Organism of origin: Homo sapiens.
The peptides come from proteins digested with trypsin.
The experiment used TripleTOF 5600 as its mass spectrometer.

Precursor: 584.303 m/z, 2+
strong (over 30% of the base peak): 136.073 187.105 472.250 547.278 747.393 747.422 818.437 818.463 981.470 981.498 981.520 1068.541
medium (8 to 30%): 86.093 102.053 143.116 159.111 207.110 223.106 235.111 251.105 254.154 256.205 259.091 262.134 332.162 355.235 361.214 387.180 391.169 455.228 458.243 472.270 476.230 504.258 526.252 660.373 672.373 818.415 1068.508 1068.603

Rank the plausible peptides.
VSYASLADVDK
Assignment confidence: very strong

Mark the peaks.
mz,ion
361.214,y3
476.230,y4
547.278,y5
747.393,y7
818.415,y8
981.498,y9
1068.508,y10
187.105,b2
526.252,y10-NH3++
332.162,b3-H2O
159.111,a2
86.093,imm L/I
136.073,imm Y